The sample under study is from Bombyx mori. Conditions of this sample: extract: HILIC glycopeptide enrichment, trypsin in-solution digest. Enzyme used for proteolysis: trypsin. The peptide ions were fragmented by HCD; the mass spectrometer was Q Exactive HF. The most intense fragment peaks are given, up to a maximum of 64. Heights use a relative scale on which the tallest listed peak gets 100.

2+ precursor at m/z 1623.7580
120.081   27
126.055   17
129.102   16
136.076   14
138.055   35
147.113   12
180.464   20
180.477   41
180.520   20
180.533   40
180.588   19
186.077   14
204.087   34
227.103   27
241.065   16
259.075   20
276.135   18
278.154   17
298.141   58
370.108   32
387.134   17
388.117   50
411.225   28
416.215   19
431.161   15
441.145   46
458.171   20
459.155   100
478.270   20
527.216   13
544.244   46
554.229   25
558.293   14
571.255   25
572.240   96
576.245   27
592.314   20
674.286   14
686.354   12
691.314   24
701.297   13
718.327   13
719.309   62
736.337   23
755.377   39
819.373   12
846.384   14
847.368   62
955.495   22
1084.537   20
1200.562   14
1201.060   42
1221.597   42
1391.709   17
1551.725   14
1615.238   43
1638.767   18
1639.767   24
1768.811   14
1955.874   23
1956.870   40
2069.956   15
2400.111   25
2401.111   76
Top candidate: C(+57.02)PEALFQPSFLGMESC(+57.02)GIHETVYNSIMK via the M+1 peak
Confidence: toss-up
Competing matches: none close
Matched peaks:
120.081  immonium F
129.102  y1-H2O
136.076  immonium Y
147.113  y1
278.154  y2
298.141  int PEA
387.134  b3
411.225  int PEAL
458.171  b4
478.270  y4
558.293  int PEALF
571.255  b5
592.314  y5
686.354  int PEALFQ
718.327  b6
755.377  y6
846.384  b7
955.495  y8
1084.537  y9
1200.562  y21²⁺
1201.060  y21²⁺ iso1
1221.597  y10
1391.709  y12
1551.725  y13
1638.767  y14
1639.767  y14 iso1
1955.874  y17
1956.870  y17 iso1
2400.111  y21
2401.111  y21 iso1